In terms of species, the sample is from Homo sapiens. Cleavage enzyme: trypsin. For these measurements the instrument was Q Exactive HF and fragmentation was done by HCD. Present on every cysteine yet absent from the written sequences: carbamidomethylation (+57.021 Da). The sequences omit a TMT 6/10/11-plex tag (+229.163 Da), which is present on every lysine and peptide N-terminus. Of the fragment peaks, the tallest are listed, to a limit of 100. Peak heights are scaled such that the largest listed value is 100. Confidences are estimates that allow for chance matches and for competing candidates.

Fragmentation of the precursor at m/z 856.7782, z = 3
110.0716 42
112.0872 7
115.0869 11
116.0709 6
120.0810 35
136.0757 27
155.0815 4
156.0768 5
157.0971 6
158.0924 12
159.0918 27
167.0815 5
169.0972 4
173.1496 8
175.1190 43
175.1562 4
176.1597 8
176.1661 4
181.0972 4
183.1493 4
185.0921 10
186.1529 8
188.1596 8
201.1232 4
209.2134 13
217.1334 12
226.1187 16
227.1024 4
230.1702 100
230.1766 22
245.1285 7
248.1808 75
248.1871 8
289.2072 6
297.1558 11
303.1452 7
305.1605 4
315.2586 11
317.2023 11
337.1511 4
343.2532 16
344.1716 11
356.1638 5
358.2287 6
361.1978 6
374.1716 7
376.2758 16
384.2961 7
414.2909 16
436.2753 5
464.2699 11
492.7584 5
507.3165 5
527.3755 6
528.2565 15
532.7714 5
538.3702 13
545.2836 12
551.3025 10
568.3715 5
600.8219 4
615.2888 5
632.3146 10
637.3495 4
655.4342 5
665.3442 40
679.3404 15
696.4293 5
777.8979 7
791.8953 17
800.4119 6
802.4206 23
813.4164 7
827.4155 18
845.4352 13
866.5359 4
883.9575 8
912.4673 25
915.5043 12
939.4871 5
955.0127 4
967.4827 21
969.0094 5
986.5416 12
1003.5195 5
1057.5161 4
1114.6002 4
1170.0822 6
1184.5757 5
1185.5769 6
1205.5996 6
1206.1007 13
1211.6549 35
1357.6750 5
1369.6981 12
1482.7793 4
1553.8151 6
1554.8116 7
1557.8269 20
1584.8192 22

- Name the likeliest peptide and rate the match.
  #1 SFSNYRPFEPQALGLSPSWR [0.99]

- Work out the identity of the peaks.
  {"112.0872": "imm. R-NH3", "120.0810": "imm. F", "136.0757": "imm. Y", "157.0971": "internal SP-CO", "158.0924": "y1-NH3", "159.0918": "imm. W", "167.0815": "internal SP-H2O", "175.1190": "y1", "185.0921": "internal SP", "201.1232": "internal LS", "217.1334": "internal PF-CO", "226.1187": "internal PQ", "227.1024": "internal EP", "230.1702": "intact tag", "245.1285": "internal PF", "289.2072": "a1", "297.1558": "internal PQA", "317.2023": "b1", "344.1716": "y2-NH3", "361.1978": "y2", "374.1716": "internal PFE", "436.2753": "a2", "464.2699": "b2", "492.7584": "b6^2+", "528.2565": "y4-NH3", "532.7714": "b7-NH3^2+", "545.2836": "y4", "551.3025": "b3", "615.2888": "y5-NH3", "632.3146": "y5", "637.3495": "a4", "665.3442": "b4", "679.3404": "b9^2+", "791.8953": "b11^2+", "802.4206": "y7", "827.4155": "b12^2+", "883.9575": "b13^2+", "912.4673": "b14^2+", "915.5043": "y8", "967.4827": "b6-NH3", "969.0094": "b15^2+", "986.5416": "y9", "1003.5195": "b16-H2O^2+", "1114.6002": "y10", "1211.6549": "y11", "1357.6750": "b9", "1584.8192": "y14"}